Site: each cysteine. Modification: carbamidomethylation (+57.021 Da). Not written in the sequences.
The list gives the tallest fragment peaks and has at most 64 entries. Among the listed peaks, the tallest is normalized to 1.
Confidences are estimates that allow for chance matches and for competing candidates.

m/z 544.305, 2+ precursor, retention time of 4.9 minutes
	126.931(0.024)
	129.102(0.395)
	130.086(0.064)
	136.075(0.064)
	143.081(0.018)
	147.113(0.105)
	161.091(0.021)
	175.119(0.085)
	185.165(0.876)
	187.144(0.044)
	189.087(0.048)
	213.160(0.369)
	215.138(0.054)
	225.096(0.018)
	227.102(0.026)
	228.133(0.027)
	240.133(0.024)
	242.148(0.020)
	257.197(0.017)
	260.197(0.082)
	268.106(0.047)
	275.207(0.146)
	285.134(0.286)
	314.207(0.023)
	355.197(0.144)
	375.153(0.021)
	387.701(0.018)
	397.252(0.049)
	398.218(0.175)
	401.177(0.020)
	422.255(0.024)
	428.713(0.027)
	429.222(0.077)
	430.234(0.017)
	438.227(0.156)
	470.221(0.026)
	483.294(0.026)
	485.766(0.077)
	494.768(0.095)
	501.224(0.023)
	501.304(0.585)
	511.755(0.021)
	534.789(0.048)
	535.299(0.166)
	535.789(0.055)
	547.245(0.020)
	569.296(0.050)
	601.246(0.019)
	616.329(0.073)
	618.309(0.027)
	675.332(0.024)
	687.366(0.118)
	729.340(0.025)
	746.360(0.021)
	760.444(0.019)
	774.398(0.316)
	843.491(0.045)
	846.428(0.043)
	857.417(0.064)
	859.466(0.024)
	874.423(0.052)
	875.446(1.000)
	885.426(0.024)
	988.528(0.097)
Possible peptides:
* VLTSADPEKK (confident)
Cleavages seen: 8 of 9
Specificity: one end was not made by the enzyme
Fragment matches:
  147.113 y1
  275.207 y2
  501.304 y4
  616.329 y5
  687.366 y6
  774.398 y7
  387.701 y7^2
  875.446 y8
  438.227 y8^2
  988.528 y9
  494.768 y9^2
  213.160 b2
  314.207 b3
  129.102 y1-H2O
  130.086 y1-NH3
  257.197 y2-H2O
  483.294 y4-H2O
  429.222 y8-H2O^2
  485.766 y9-H2O^2
  569.296 b6-H2O
  185.165 a2
  535.299 parent-H2O^2
  535.789 parent-NH3^2
  161.091 internal TS-CO
  187.144 internal LT-CO
  189.087 internal TS
  215.138 internal LT
  227.102 internal PE
  355.197 internal PEK
  375.153 internal TSAD
  470.221 internal DPEK

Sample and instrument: The peptides come from proteins digested with trypsin. Fragmentation was carried out by HCD.